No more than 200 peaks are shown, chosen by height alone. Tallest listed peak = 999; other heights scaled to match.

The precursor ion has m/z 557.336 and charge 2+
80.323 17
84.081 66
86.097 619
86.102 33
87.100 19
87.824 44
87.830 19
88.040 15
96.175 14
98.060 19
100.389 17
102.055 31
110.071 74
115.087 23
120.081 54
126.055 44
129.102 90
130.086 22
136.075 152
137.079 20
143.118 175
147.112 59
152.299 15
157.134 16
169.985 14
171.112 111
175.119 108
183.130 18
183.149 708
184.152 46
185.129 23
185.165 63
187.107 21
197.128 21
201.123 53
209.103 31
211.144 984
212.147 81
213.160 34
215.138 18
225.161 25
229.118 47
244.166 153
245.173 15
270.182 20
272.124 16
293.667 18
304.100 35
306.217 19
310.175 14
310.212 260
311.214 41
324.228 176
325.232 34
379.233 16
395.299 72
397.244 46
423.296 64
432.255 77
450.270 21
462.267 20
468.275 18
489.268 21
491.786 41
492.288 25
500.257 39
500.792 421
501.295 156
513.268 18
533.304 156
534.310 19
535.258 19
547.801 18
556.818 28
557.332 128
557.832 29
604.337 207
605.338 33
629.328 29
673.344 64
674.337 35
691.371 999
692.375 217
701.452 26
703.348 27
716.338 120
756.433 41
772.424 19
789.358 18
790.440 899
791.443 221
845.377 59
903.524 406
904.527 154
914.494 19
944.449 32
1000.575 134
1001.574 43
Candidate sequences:
1. IPLVSATGSIR | confident
Mods: none; Backbone bonds with an ion: 8 of 10
What each peak is: 691.371 y7, 211.144 b2, 790.440 y8, 183.149 a2, 86.097 immonium L/I, 500.792 y10++, 903.524 y9, 310.212 int PLV, 791.443 y8 isotope, 692.375 y7 isotope, 604.337 y6, 324.228 b3, 501.295 y10++ isotope, 533.304 y5, 904.527 y9 isotope, 1000.575 y10, 557.332 prec++, 175.119 y1, 212.147 b2 isotope, 432.255 y4, 395.299 a4, 423.296 b4, 185.165 int LV-CO, 201.123 int SI, 184.152 a2 isotope, 397.244 int PLVS, 1001.574 y10 isotope, 311.214 int PLV isotope, 491.786 y10-H2O++, 213.160 int LV, 325.232 b3 isotope, 605.338 y6 isotope, 557.832 prec++ isotope, 492.288 y10-H2O++ isotope, 187.107 int VS, 534.310 y5 isotope, 772.424 y8-H2O, 306.217 b3-H2O, 87.100 immonium L/I isotope, 293.667 y6-H2O++
Looks chimeric with: GIVEGWNDPK (2+), giving 147.112 y1, 171.112 b2, 244.166 y2, 270.182 b3, 716.338 y6, 845.377 y7, 944.449 y8

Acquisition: Origin (species): Maribacter sp. MAR_2009_72. Sample details: strain: MAR_2009_72 (DSM 29384); material: cells; medium: HaHa_100V with 0.3 g/L casamino acids; treatment: galactose; dose: 2 g/L; time: harvest at OD600 0.25. The enzyme used for digestion was trypsin. Instrument: Q Exactive HF; fragmentation: HCD.